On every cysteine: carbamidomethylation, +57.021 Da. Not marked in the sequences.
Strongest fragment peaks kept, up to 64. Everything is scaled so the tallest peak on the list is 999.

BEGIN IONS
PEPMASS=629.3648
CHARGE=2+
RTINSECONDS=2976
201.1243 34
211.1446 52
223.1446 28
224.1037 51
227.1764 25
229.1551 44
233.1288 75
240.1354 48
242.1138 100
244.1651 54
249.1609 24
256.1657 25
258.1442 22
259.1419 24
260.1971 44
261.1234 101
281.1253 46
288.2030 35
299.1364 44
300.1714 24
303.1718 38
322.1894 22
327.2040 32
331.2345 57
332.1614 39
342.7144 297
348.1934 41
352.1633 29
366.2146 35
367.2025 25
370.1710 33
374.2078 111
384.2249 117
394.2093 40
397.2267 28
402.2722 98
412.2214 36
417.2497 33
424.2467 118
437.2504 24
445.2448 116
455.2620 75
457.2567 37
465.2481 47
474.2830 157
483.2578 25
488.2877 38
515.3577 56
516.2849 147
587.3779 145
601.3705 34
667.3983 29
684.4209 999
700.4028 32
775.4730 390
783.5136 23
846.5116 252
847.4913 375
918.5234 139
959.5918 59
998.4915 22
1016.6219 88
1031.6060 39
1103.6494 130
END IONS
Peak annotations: 224.1037 = b3-H2O; 240.1354 = int. SGL-H2O; 242.1138 = b3; 256.1657 = int. LAA; 258.1442 = int. SGL; 260.1971 = y2; 281.1253 = b4-H2O; 299.1364 = b4; 331.2345 = y3; 332.1614 = int. APY; 348.1934 = int. YLA; 374.2078 = int. PYL; 384.2249 = a5; 394.2093 = b5-H2O; 402.2722 = y4; 412.2214 = b5; 445.2448 = int. LAPY; 455.2620 = a6; 465.2481 = b6-H2O; 483.2578 = b6; 515.3577 = y5; 516.2849 = int. PYLAA; 775.4730 = y7; 846.5116 = y8; 959.5918 = y9; 1016.6219 = y10; 1103.6494 = y11
Matches: {"GPSGLAPYLAALK": "high"}
PTMs: none
Elemental formula: C59H96N14O16
Calculated monoisotopic mass: 1256.7129 Da
Matched intensity: 41%
Bond coverage: 9 of 12
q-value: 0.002
Precursor neutral mass: 1256.715 Da
Peptide ends: one end was not made by the enzyme

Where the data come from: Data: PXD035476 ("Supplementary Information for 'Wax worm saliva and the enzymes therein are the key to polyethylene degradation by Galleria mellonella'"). The origin of the sample is Galleria mellonella. Sample conditions: material: saliva; time: larva; medium: beeswax. enzyme=trypsin. Instrument of acquisition: Q Exactive HF.